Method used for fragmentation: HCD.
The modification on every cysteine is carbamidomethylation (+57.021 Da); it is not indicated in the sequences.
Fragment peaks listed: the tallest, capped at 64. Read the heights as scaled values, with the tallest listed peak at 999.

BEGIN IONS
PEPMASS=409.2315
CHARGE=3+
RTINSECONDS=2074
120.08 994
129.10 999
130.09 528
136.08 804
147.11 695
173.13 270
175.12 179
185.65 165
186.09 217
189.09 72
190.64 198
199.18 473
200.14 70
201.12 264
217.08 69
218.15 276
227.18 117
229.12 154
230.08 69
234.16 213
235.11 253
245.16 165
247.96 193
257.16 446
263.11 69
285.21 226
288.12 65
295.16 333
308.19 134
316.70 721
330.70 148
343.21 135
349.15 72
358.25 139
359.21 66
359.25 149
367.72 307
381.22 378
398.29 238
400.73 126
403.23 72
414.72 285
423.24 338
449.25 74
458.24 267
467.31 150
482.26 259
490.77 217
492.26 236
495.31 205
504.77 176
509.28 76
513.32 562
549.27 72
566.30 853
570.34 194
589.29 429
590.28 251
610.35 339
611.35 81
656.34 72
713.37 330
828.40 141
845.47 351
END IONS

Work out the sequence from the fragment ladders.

Neutral precursor mass: 1224.673 Da, from m/z 409.2315 at charge 3+.

The y ladder begins at 19.018 (water plus a proton) and is read from the C-terminus:
y1 147.11: +128.09 = K
y2 218.15: +71.04 = A
y3 381.22: +163.07 = Y
y4 509.28: +128.06 = Q
y5 566.30: +57.02 = G
y6 713.37: +147.07 = F
y7 828.40: +115.03 = D
End of the y ladder to MH+: 397.28 = a gap of unknown composition

b-ion ladder, read starting at the N-terminus, from a single proton (1.007):
b2 285.21: +284.20 = possibly K + R
b3 398.29: +113.08 = L/I
b4 513.32: +115.03 = D
b(n) 845.47: +332.15 = a gap of unknown composition
Final b -> MH+ less water: 362.20 = a gap of unknown composition

These singly charged ions give only part of the sequence: <284.20>LDFGQYAK. Read L as L or I.

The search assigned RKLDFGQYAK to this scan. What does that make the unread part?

- RK: calculated 284.196, observed 284.20
Calculated mass 1224.662 Da; observed 1224.673 Da.

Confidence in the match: near certain, 99%
Fragment annotation: 147.11 y1, 218.15 y2, 381.22 y3, 509.28 y4, 566.30 y5, 713.37 y6, 828.40 y7, 285.21 b2, 398.29 b3, 513.32 b4, 257.16 b4++, 330.70 b5++, 359.21 b6++, 845.47 b7, 423.24 b7++, 504.77 b8++, 129.10 y1-H2O, 130.09 y1-NH3, 200.14 y2-H2O, 201.12 y2-NH3, 549.27 y5-NH3, 190.64 b3-H2O++, 495.31 b4-H2O, 414.72 b7-NH3++, 403.23 parent-H2O+++, 186.09 int GQ, 229.12 int LD, 235.11 int YA, 263.11 int DF, 349.15 int GQY, 120.08 imm(F), 136.08 imm(Y)